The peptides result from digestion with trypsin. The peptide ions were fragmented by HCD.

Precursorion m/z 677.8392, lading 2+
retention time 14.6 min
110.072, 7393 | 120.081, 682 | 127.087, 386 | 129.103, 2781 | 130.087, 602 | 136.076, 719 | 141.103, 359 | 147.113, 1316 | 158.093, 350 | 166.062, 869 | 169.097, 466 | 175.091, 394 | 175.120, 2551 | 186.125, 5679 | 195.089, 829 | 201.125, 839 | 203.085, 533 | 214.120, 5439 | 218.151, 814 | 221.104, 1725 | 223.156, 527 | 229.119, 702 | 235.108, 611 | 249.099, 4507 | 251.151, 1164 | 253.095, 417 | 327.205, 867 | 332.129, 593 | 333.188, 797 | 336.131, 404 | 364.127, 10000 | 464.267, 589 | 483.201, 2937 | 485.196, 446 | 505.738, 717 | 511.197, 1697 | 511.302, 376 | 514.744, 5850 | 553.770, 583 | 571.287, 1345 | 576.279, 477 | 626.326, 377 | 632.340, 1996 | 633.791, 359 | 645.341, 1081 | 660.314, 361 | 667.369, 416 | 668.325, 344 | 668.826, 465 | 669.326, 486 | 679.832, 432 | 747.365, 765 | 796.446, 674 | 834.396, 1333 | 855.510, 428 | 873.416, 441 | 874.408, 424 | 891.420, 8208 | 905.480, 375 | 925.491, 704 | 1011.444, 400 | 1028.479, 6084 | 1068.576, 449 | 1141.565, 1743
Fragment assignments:
110.072 immonium H
158.093 y1-NH3
175.120 y1
186.125 a2
195.089 internal HG
201.125 internal VE-CO
214.120 b2
223.156 internal IH-CO
229.119 internal VE
251.151 internal IH
327.205 b3
333.188 y3
464.267 b4
505.738 y10-H2O++
514.744 y10++
571.287 y11++
632.340 y6
669.326 p-NH3++
747.365 y7
834.396 y8
873.416 y9-H2O
891.420 y9
1011.444 y10-NH3
1028.479 y10
1141.565 y11
Putative IDs: {"NVIHGSDAVESAR": "99%"}
Chemical formula: C55H91N19O21 | Monoisotopic mass: 1353.6637 Da | Bonds covered: 8 of 12 | Residues whose order the peaks leave open: N1-V2, A8-E10, S11-A12